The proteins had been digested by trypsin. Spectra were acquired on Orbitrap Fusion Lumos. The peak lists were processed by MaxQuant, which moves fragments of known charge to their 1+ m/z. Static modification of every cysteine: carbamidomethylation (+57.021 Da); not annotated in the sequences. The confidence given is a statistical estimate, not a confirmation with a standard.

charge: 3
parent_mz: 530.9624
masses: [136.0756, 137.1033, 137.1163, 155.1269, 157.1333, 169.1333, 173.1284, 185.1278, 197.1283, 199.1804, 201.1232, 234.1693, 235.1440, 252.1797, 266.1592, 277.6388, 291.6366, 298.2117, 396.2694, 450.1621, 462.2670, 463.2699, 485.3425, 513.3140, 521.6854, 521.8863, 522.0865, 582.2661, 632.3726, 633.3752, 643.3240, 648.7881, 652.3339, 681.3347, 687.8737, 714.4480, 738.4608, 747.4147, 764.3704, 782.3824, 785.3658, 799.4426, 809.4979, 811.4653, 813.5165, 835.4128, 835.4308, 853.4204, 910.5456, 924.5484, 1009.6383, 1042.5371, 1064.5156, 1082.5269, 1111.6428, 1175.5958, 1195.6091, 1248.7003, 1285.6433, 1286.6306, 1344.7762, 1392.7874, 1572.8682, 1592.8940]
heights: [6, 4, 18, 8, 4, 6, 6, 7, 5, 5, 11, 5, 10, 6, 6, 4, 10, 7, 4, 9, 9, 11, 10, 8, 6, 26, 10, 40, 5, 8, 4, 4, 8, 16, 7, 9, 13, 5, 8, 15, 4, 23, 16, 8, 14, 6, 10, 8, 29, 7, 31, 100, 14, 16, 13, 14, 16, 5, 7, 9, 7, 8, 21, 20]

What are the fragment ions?
| m/z | ion |
|---|---|
| 155.1269 | y1 |
| 396.2694 | y3 |
| 738.4608 | y6 |
| 809.4979 | y7 |
| 910.5456 | y8 |
| 582.2661 | b4 |
| 291.6366 | b4++ |
| 681.3347 | b5 |
| 782.3824 | b6 |
| 853.4204 | b7 |
| 1082.5269 | b9 |
| 1195.6091 | b10 |
| 137.1163 | y1-H2O |
| 266.1592 | y2-NH3 |
| 764.3704 | b6-H2O |
| 835.4128 | b7-H2O |
| 1064.5156 | b9-H2O |
| 136.0756 | immonium Y |

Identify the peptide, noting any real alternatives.
YR(+10)DHVTATQLIQK(+8) (very high)

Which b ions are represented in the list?
b4, b5, b6, b7, b9 and b10.

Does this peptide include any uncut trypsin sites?
The peptide contains none.